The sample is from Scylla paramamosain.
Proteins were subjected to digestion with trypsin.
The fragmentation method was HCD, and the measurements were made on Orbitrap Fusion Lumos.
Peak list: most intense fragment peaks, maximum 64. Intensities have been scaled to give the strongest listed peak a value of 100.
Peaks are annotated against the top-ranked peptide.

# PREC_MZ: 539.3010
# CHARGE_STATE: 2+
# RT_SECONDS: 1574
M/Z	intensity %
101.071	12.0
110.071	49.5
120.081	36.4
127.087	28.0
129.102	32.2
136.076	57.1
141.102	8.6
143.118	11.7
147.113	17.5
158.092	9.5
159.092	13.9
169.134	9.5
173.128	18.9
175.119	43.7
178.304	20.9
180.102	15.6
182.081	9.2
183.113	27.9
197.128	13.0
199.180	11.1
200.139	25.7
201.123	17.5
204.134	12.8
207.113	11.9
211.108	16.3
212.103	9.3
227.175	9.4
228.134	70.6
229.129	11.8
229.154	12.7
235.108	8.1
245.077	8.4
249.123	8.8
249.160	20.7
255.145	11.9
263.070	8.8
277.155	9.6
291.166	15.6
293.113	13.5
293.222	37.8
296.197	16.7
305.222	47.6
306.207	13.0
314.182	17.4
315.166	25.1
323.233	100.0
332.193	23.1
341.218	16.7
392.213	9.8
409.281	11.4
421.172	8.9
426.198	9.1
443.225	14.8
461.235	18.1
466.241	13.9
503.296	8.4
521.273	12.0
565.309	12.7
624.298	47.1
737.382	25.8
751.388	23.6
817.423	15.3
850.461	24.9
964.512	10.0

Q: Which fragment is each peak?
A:
147.113  y1+ +K
204.134  y2+ +G
332.193  y3+ +Q
461.235  y4+ +E
624.298  y5+ +Y
737.382  y6+ +I
850.461  y7+ +L
964.512  y8+ +N
228.134  b2+ +IN
341.218  b3+ +L
129.102  y1-H2O+
314.182  y3-H2O+
315.166  y3-NH3+
443.225  y4-H2O+
211.108  b2-NH3+
200.139  a2+
421.172  internal YEQ
101.071  Q immonium
136.076  Y immonium

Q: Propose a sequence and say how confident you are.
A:
1) INLIYEQGK: 0.99

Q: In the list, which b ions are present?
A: b2 and b3.

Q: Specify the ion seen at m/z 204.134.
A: m/z 204.134 corresponds to y2+, i.e. the last 2 residues (GK), charge 1+.

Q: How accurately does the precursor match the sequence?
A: The calculated m/z comes out at 539.3006, for an error of +0.8 ppm.

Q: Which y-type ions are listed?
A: y1, y2, y3, y4, y5, y6, y7 and y8.